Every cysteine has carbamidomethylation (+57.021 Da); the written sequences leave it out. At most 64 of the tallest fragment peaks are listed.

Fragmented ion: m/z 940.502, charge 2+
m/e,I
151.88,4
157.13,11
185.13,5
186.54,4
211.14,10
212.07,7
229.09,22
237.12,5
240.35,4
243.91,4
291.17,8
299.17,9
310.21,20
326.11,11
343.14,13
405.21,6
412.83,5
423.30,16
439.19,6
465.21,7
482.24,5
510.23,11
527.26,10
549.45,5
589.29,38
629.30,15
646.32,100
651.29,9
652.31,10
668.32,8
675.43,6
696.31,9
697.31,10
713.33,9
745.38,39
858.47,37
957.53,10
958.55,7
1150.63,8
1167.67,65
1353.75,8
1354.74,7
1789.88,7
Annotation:
291.17 → y3 +SGK
405.21 → y4 +N
589.29 → y6 +PS
646.32 → y7 +G
745.38 → y8 +V
858.47 → y9 +L
957.53 → y10 +V
1167.67 → y12 +PL
1353.75 → y13 +W
185.13 → b2 +AI
299.17 → b3 +N
713.33 → b6 +NNW
510.23 → b5-NH3
696.31 → b6-NH3
157.13 → a2
211.14 → int(PL)
229.09 → int(NN)
310.21 → int(PLV)
343.14 → int(NNN)
423.30 → int(PLVL)
Leading candidate: AINNNWPLVLVGPSNSGK
Posterior probability: 99%
Formula: C84H134N24O25
Theoretical neutral mass: 1878.9952 Da
Backbone bonds with an ion: 11 of 17
Source protein: Midasin (MDN1, Q12019)
Location: 2043-2060
Organism: Saccharomyces cerevisiae

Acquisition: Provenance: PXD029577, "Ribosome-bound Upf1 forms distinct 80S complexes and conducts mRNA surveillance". Sample from Saccharomyces cerevisiae. The study asks when and how the nonsense-mediated mRNA decay factors Upf1, Upf2 and Upf3 associate with ribosomes in yeast. FLAG-tagged wild-type and mutant Upf proteins were immunopurified with their bound ribosomes, and the input and immunopurified ribosome fractions were analysed by mass spectrometry. Biological triplicates of each strain were measured in technical triplicate. Experimental condition: method: Orbitrap Fusion Lumos, C-terminal FLAG tag dataset. Digestion: trypsin.